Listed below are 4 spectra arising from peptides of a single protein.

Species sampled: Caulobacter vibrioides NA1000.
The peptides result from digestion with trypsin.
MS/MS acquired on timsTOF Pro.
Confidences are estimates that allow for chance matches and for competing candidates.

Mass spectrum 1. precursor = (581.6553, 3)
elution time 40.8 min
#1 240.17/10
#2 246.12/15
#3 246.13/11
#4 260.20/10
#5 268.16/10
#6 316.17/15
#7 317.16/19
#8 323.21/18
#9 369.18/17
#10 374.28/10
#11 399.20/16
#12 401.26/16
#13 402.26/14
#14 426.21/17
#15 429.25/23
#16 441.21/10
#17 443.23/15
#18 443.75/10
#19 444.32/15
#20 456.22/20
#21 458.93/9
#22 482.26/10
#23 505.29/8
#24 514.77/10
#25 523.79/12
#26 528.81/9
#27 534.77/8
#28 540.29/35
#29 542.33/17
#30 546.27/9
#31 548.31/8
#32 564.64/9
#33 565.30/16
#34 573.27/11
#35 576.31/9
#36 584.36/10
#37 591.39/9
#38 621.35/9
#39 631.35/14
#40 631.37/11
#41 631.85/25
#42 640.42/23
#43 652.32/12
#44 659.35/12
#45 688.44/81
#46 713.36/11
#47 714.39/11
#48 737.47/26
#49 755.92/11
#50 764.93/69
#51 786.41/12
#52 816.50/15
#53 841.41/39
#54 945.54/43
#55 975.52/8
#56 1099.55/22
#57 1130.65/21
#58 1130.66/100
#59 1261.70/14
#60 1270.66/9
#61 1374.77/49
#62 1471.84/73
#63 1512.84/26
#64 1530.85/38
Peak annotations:
- 1130.66: y10
- 688.44: y6
- 1471.84: y13
- 764.93: y14++
- 1374.77: y12
- 945.54: y8
- 317.16: int MGK
- 542.33: int PFAIL
- 369.18: b4
- 399.20: int GPLM
- 316.17: int PFA
- 816.50: y7
- 443.23: int GKEQ
- 444.32: y4
- 631.35: y11++
- 1261.70: y11
- 652.32: b7-H2O
- 755.92: y14-H2O++
- 260.20: y2
- 268.16: int GPL
- 482.26: b5
- 591.39: y5
- 528.81: y9-NH3++
First choice: DVGPLMGKEQPFAILK, secure

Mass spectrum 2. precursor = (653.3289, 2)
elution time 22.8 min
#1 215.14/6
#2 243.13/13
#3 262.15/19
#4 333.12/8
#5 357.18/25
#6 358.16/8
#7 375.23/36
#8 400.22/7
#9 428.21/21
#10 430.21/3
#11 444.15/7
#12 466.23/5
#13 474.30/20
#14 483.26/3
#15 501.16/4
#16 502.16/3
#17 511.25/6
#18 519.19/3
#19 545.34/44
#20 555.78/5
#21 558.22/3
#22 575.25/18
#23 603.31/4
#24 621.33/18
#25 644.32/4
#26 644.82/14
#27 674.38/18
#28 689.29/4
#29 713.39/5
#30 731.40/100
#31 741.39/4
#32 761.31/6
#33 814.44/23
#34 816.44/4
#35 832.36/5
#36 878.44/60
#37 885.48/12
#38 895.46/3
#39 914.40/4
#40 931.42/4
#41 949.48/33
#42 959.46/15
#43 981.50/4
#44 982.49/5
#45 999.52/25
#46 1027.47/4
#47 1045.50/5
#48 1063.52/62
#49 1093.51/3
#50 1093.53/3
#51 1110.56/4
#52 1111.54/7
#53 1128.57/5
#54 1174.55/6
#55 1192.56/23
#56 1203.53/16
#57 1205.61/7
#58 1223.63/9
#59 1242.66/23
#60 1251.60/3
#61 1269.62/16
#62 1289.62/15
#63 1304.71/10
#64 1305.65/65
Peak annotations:
- 731.40: y7
- 1305.65: parent
- 1063.52: y10
- 878.44: y8
- 545.34: y5
- 375.23: y3
- 949.48: y9
- 357.18: b3
- 999.52: y10-CH4SO
- 1192.56: y11
- 814.44: y8-CH4SO
- 428.21: b4
- 474.30: y4
- 262.15: y2
- 621.33: parent-CH4SO++
- 575.25: b5
- 674.38: y6
- 644.82: parent-NH3++
- 243.13: b2
- 885.48: y9-CH4SO
- 333.12: int NAM[Oxidation]
- 400.22: a4
- 511.25: b5-CH4SO
- 215.14: a2
- 1174.55: y11-H2O
- 761.31: b7
- 832.36: b8
- 1128.57: y11-CH4SO
- 1045.50: y10-H2O
- 713.39: y7-H2O
- 1027.47: b10-NH3
- 931.42: b9
- 644.32: parent-H2O++
- 914.40: b9-NH3
- 558.22: b5-NH3
First choice: LENAM[Oxidation]GEAVISR, secure

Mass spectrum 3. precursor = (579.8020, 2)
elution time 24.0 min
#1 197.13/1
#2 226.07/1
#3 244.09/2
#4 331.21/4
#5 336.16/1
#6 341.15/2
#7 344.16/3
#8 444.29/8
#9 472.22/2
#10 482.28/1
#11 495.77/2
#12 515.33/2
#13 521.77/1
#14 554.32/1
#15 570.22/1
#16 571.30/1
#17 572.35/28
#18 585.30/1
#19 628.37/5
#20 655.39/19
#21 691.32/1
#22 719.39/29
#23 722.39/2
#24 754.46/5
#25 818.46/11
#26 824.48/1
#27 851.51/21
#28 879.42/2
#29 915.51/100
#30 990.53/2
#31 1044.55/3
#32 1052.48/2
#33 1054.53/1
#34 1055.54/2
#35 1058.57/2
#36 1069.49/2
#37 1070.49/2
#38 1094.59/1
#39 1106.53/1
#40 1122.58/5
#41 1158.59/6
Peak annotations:
- 915.51: y9
- 719.39: y7
- 572.35: y6
- 851.51: y9-CH4SO
- 655.39: y7-CH4SO
- 818.46: y8
- 444.29: y4
- 1158.59: parent
- 754.46: y8-CH4SO
- 331.21: y3
- 344.16: int PVM[Oxidation]
- 1044.55: y10
- 515.33: y5
- 244.09: b2
- 341.15: b3
- 472.22: int PVM[Oxidation]GA
- 197.13: int PV
- 585.30: int PVM[Oxidation]GAI
- 570.22: b5-NH3
First choice: NEPVM[Oxidation]GAIVGR, secure

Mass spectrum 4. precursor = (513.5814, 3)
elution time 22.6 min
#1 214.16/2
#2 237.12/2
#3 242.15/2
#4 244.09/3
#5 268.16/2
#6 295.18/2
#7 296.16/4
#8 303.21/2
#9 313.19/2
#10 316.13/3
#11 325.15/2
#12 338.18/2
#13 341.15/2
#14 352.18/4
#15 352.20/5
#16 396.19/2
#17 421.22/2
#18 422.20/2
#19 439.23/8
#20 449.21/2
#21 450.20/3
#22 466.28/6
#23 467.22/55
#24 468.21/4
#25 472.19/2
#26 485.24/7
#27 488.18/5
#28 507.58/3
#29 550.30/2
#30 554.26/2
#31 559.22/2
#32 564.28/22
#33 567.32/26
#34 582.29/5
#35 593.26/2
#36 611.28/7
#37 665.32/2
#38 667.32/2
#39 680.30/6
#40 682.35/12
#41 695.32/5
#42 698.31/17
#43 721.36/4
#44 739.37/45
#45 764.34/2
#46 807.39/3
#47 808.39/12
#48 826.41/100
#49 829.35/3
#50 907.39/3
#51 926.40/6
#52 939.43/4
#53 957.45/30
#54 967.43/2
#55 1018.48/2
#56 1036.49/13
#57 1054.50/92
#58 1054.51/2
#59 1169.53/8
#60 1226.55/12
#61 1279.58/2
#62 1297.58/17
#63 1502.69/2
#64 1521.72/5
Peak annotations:
- 826.41: y7
- 1054.50: y9
- 467.22: b5-H2O
- 739.37: y6
- 957.45: y8
- 567.32: y4
- 564.28: b6-H2O
- 1297.58: y12
- 1036.49: y9-H2O
- 1226.55: y11
- 808.39: y7-H2O
- 682.35: y5
- 1169.53: y10
- 485.24: b5
- 466.28: y3
- 695.32: b7-H2O
- 352.20: b4-H2O
- 582.29: b6
- 488.18: int PMSGD
- 939.43: y8-H2O
- 296.16: b3-NH3
- 468.21: b5-NH3
- 721.36: y6-H2O
- 507.58: parent-H2O+++
- 244.09: int AGD
- 316.13: int PMS
- 295.18: b3-H2O
- 665.32: y5-NH3
- 214.16: a2
- 303.21: y2
- 341.15: int AGDP
- 550.30: y4-NH3
- 1279.58: y12-H2O
- 313.19: b3
- 421.22: int TYR
- 242.15: b2
First choice: QLAGDPMSGDTYRK, secure

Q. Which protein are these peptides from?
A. 30S ribosomal protein S1 (CCNA_03702, A0A0H3CCW5).

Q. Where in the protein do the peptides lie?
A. LENAMGEAVISR (85-96), NEPVMGAIVGR (115-125), DVGPLMGKEQPFAILK (153-168), QLAGDPMSGDTYRK (445-458).

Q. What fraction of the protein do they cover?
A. A total of 53 of 569 residues (9%).